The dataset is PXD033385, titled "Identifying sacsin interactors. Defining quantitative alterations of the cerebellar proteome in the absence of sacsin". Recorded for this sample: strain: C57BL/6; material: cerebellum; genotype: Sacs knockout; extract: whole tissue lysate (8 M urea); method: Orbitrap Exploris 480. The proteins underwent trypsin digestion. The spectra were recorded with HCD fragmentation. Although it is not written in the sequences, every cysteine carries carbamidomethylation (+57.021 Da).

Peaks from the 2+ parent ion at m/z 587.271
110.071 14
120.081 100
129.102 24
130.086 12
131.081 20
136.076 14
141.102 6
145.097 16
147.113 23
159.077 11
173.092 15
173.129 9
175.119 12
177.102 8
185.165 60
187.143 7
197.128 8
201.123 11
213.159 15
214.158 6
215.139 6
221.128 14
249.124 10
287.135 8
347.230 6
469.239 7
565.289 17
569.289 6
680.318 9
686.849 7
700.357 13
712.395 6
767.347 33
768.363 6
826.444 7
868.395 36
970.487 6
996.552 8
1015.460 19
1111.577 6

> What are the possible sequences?
SAFTSDGWFR
Est. probability: 0.99

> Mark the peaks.
175.119 y_1, 565.289 y_4, 680.318 y_5, 767.347 y_6, 868.395 y_7, 1015.460 y_8, 159.077 b_2, 131.081 a_2, 221.128 int. FT-28, 249.124 int. FT, 120.081 F immonium
Further peaks fit a co-eluting peptide: VITAFNDGLNHLDSLK/3 at m/z 586.31, with 147.113 y_1, 213.159 b_2, 347.230 y_3, 712.395 y_6, 826.444 y_7, 996.552 y_9, 1111.577 y_10